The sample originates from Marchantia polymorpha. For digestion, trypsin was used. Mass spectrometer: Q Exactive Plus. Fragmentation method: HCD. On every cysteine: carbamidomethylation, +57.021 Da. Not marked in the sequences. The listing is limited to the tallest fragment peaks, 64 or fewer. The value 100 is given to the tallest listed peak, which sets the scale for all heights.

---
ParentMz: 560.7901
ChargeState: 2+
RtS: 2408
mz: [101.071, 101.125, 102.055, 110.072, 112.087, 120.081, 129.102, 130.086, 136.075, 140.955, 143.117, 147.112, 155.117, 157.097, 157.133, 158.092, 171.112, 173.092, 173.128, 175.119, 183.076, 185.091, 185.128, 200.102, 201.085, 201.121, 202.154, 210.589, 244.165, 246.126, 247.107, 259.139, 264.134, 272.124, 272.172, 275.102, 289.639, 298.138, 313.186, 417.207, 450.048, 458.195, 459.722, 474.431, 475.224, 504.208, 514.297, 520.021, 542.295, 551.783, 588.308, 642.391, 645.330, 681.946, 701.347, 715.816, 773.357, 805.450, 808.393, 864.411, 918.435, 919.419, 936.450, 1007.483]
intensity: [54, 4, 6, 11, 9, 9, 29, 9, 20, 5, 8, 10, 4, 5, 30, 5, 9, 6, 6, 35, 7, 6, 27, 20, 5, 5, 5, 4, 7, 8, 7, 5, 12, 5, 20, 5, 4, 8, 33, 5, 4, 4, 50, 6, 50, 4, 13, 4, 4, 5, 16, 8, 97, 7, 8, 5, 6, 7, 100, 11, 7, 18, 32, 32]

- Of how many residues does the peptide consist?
  Residue count: 10.

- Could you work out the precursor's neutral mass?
  Take the m/z, subtract 1.00728, multiply what remains by 2, and you get 1119.566 Da.

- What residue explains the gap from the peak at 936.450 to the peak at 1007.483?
  Delta = 71.033; match: alanine (A) (residue mass 71.037).

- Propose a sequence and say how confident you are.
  {"IAQYGLGNER": 0.99}

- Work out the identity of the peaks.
  * 808.39 = y7
* 645.33 = y6
* 101.07 = immonium Q
* 475.22 = y4
* 459.72 = y8-H2O 2+
* 175.12 = y1
* 313.19 = b3
* 936.45 = y8
* 1007.48 = y9
* 157.13 = a2
* 185.13 = b2
* 136.08 = immonium Y
* 200.10 = internal AQ
* 919.42 = y8-NH3
* 588.31 = y5
* 171.11 = internal GL
* 112.09 = immonium R-NH3
* 143.12 = internal GL-CO
* 918.44 = y8-H2O
* 102.06 = immonium E
* 158.09 = y1-NH3
* 551.78 = precursor-H2O 2+
* 458.20 = y4-NH3

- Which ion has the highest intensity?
  The peak at m/z 808.393 comes from y7, that is, the last 7 residues (YGLGNER), charge 1+.